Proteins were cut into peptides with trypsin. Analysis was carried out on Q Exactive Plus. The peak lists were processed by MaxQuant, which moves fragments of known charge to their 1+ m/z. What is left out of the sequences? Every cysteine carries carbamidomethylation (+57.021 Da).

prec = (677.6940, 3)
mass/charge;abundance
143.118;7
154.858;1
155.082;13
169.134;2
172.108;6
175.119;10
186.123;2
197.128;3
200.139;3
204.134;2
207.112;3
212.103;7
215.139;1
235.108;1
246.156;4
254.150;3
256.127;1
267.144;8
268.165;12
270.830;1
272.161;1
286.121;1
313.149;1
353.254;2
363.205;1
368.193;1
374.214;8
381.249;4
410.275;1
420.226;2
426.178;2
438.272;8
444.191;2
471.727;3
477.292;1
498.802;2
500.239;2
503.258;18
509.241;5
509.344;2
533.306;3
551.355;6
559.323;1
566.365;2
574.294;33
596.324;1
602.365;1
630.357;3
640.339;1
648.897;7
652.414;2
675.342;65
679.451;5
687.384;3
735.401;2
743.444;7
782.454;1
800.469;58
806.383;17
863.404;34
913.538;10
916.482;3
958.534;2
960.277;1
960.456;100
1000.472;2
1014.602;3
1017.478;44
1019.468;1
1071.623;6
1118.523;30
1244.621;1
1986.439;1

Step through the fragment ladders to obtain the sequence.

The neutral mass calculated from the precursor m/z 677.6940 and charge 3+ is 2030.060 Da.

Reading from the C-terminal end, the y series starts at water plus a proton (19.018):
y1 175.119: +156.101 = R
y2 246.156: +71.037 = A
y3 374.214: +128.058 = Q
y4 503.258: +129.044 = E
y5 574.294: +71.036 = A
y6 675.342: +101.048 = T
y7 806.383: +131.041 = M
y8 863.404: +57.021 = G
y9 960.456: +97.052 = P
y10 1017.478: +57.022 = G
y11 1118.523: +101.045 = T
From: last y ion; to: whole peptide (MH+); difference: 912.54 = a stretch of undetermined residues

b ions in order from the N-terminus, measured from a proton (1.007):
b2 235.108: +234.101 = a gap that fits A + Y, or F + S, or H + P (order open)
b3 363.205: +128.097 = K
b5 559.323: +196.118 = a gap that fits P + V (order open)
b6 630.357: +71.034 = A
b7 743.444: +113.087 = L/I
b8 800.469: +57.025 = G
b10 1014.602: +214.133 = a gap that fits L/I + T (order open)
b11 1071.623: +57.021 = G

Across the two ladders, b 800.469 to the complement of y 1118.523: 113.08 = L/I

Reading, N- to C-terminus: {234.101}K{196.118}ALGLTGPGMTAEQAR (unresolved stretches are given as masses). L = Leu or Ile.

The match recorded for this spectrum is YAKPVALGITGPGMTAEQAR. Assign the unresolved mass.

234.101 Da is YA, whose residues add up to 234.100.
196.118 Da is PV, whose residues add up to 196.121.
Whole peptide: calculated 2030.062 Da, measured 2030.060.

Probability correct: 0.99
Identified fragments:
155.082 int GP
169.134 int PV-CO
175.119 y1+
197.128 int PV
200.139 int AK
207.112 a2+
212.103 int GPG
215.139 int IT
235.108 b2+
246.156 y2+
254.150 int GIT-H2O
256.127 int TGP
268.165 int PVA
272.161 int GIT
286.121 int PGM
313.149 int TGPG
363.205 b3+
374.214 y3+
381.249 int PVAL
438.272 int PVALG
471.727 y9-H2O++
498.802 b10-H2O++
500.239 y10-H2O++
503.258 y4+
509.241 y10++
551.355 int PVALGI
559.323 b5+
574.294 y5+
602.365 a6+
630.357 b6+
675.342 y6+
743.444 b7+
782.454 b8-H2O+
800.469 b8+
806.383 y7+
863.404 y8+
960.456 y9+
1014.602 b10+
1017.478 y10+
1071.623 b11+
1118.523 y11+